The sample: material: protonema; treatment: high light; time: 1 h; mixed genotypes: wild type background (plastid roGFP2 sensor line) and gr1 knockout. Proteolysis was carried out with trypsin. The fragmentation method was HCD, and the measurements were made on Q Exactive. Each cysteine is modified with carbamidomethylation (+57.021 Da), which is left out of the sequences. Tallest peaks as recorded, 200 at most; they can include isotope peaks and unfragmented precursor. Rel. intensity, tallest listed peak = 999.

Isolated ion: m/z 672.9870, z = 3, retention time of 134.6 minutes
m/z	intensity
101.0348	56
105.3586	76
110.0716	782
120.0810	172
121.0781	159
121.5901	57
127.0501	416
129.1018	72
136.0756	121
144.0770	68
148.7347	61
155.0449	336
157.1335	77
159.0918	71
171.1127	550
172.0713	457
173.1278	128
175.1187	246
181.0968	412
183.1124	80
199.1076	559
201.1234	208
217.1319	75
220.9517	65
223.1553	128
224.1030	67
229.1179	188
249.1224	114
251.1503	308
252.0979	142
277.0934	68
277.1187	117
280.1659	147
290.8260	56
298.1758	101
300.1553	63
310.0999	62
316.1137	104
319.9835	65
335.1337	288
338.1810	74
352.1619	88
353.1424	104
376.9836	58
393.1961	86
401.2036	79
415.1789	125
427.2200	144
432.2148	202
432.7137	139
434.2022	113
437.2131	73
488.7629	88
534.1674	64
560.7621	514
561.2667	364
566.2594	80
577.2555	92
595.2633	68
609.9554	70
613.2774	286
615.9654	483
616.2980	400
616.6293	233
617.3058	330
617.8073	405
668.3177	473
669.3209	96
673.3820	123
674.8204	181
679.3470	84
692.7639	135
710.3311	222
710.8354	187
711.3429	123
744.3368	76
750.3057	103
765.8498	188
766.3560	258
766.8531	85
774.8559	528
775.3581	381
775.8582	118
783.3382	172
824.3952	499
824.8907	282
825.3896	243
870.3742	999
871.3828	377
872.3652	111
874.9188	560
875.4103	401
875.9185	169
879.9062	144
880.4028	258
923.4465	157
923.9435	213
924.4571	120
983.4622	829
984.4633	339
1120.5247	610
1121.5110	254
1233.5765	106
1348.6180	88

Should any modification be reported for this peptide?
Nope.

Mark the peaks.
y1 175.1187 | y2 338.1810 | y5 668.3177 | y6 783.3382 | y7 870.3742 | y8 983.4622 | y9 1120.5247 | y9^2 560.7621 | y10 1233.5765 | y11 1348.6180 | y11^2 674.8204 | y12^2 710.3311 | y13^2 774.8559 | y14^2 824.3952 | y15^2 874.9188 | y16^2 923.4465 | y16^3 615.9654 | b2 172.0713 | b12^2 617.8073 | y13-18^2 765.8498 | y13-17^2 766.3560 | b2-17 155.0449 | b3-17 252.0979 | b4-18 352.1619 | b4-17 353.1424 | b9-17 880.4028 | a2 144.0770 | internal-PT-28 171.1127 | internal-TV-28 173.1278 | internal-PT-18 181.0968 | internal-TV-18 183.1124 | internal-PT 199.1076 | internal-TV 201.1234 | internal-IH-28 223.1553 | internal-VE 229.1179 | internal-IH 251.1503 | internal-PTV-18 280.1659 | internal-PTV 298.1758 | internal-VEA 300.1553 | internal-EAD 316.1137 | internal-TVEA 401.2036 | internal-VEAD 415.1789 | internal-PTVE 427.2200 | internal-ADIH 437.2131 | immonium H 110.0716 | immonium Y 136.0756 | immonium W 159.0918 | y9^2 isotope 561.2667 | y16^3 isotope 616.2980 | y16^3 2nd isotope 616.6293 | y5 isotope 669.3209 | y12^2 isotope 710.8354 | y12^2 2nd isotope 711.3429 | y13-17^2 isotope 766.8531 | y13^2 isotope 775.3581 | y13^2 2nd isotope 775.8582 | y14^2 isotope 824.8907 | y14^2 2nd isotope 825.3896 | y7 isotope 871.3828 | y16^2 isotope 923.9435 | y8 isotope 984.4633

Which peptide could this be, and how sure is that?
- GNPTVEADIHLSDGSWYR 0.99